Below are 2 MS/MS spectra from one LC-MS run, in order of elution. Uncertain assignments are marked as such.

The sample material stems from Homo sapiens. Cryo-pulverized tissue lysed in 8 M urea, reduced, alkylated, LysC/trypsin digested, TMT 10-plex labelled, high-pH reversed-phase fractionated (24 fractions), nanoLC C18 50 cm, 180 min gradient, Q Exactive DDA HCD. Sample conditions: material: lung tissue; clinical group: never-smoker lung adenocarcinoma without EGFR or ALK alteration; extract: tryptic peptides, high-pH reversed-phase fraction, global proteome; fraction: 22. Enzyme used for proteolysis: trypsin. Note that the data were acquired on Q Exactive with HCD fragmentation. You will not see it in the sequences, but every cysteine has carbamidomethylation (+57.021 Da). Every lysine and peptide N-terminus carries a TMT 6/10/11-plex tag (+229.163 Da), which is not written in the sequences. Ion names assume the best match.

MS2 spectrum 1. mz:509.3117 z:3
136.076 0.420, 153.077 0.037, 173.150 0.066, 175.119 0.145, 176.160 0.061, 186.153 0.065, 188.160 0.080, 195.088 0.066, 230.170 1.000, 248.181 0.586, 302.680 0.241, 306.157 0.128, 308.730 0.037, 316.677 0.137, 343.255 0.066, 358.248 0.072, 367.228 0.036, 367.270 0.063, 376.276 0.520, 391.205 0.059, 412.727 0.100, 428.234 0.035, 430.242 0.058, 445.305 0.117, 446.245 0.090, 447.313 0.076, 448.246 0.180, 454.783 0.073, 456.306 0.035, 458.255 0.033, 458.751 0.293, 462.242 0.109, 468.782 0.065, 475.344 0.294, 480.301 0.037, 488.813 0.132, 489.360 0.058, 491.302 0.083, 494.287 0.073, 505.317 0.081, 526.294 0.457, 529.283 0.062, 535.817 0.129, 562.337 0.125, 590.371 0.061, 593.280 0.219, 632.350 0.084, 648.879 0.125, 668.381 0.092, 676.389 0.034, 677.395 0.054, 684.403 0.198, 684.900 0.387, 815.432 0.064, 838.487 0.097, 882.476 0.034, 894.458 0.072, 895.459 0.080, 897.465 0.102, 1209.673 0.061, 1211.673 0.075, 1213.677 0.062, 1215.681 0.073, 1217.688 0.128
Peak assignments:
y(1) +K 376.276
y(2) +V 475.344
y(3) +D 590.371
y(5) +YE 882.476
b(4)++ 468.782
b(5)++ +D 526.294
imm Y 136.076
cleaved tag 230.170
Candidates:
#1 GKYEDVK, 60%
#2 something else, 40%

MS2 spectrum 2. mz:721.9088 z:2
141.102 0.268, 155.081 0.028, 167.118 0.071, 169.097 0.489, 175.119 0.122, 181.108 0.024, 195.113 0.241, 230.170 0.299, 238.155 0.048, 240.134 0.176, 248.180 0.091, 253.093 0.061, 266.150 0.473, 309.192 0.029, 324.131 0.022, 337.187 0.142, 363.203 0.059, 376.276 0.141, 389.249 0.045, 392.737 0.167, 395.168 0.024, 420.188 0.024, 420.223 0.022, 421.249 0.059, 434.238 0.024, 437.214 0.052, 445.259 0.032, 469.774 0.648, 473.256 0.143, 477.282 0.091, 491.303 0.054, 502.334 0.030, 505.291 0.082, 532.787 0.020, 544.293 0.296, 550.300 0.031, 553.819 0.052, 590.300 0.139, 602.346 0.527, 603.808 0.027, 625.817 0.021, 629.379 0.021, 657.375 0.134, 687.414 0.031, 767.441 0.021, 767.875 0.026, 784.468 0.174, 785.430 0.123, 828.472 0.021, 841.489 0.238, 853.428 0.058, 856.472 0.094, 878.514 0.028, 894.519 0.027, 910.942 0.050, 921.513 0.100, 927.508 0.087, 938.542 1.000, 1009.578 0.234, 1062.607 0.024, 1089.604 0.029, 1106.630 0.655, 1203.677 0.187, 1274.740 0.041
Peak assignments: nothing assigned
Candidates: unassigned